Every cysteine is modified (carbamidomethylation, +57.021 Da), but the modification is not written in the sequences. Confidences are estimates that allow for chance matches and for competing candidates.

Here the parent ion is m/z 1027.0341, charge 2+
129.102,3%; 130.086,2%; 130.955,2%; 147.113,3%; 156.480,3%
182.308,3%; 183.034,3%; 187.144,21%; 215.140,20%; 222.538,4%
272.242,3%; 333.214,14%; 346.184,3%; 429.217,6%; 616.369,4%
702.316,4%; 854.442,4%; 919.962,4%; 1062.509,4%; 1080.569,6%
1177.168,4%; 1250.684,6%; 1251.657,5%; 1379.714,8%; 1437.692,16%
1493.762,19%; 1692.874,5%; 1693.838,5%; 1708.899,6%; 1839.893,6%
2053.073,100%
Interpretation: not identified
Observed mass: 2052.054 Da

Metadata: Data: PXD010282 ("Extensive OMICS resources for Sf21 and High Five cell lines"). The study's record names Spodoptera frugiperda and Trichoplusia ni. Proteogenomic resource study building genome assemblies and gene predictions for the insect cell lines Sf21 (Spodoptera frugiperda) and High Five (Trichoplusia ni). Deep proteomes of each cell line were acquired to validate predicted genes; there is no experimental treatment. Conditions of this sample: strain: High Five; material: cells; extract: tryptic peptides, high pH reversed-phase prefractionated; method: MaxQuant Andromeda peak list, HCD FTMS. Enzymatic digestion was performed using trypsin. Fragment m/z values are singly charged equivalents where a charge could be assigned, and as recorded otherwise.